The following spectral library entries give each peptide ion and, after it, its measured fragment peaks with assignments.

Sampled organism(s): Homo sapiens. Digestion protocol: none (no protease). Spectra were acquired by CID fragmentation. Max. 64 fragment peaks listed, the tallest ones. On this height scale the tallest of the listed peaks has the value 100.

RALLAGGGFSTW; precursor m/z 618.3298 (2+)
168.964 (5)
178.242 (24)
178.252 (45)
188.070 (18)
205.097 (9) y1
229.610 (4)
306.144 (25) y2
311.975 (5)
337.760 (5)
361.856 (5)
393.177 (8) y3
413.322 (7)
422.243 (6) b9(2+)
431.335 (7)
438.600 (5)
449.342 (10)
454.313 (10) b4
498.275 (20)
507.280 (22) b11-H2O(2+)
516.282 (6) b11(2+)
525.350 (43) b5
561.327 (7)
564.375 (24)
577.730 (7)
582.384 (50)
587.058 (6)
595.816 (6)
600.072 (8)
600.321 (100)
600.396 (72)
600.660 (7)
633.068 (21)
636.261 (7)
646.307 (9)
649.354 (6)
662.172 (20)
667.053 (6)
696.412 (9) b8
711.310 (23) y7
724.481 (7)
782.350 (21) y8
809.340 (9)
843.481 (51) b9
930.515 (29) b10
1031.564 (81) b11
1102.490 (6)
ID confidence: 0.99

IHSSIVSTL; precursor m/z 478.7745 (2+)
151.133 (4)
173.128 (9)
178.247 (3)
189.087 (4)
201.123 (5)
203.139 (10)
219.134 (12)
233.149 (5) y2
284.161 (2)
302.171 (4) y3-H2O
314.171 (4)
320.181 (11) y3
328.223 (2)
332.181 (7)
350.171 (2)
363.698 (3)
371.227 (4)
377.713 (3)
383.229 (2)
395.216 (6)
399.234 (9)
401.240 (4) y4-H2O
403.713 (2)
404.222 (17) b8-H2O(2+)
412.704 (4)
413.232 (71)
419.250 (3) y4
419.742 (3)
420.236 (6)
421.203 (3)
431.249 (7)
447.262 (2)
451.758 (5)
455.261 (2)
455.777 (12)
460.252 (12)
460.764 (100)
520.288 (2) b5-H2O
526.309 (9)
532.299 (2)
533.271 (5)
538.298 (9) b5
541.324 (2)
555.323 (4)
573.095 (2)
609.341 (3)
625.378 (20)
630.357 (4)
637.367 (28) b6
659.383 (4)
684.366 (2)
706.390 (2)
708.369 (7)
724.398 (10) b7
725.466 (4)
726.390 (3)
737.394 (27)
754.420 (26)
755.409 (20)
772.469 (4)
807.439 (4) b8-H2O
824.408 (7)
825.455 (32)
839.481 (2)
ID confidence: 0.99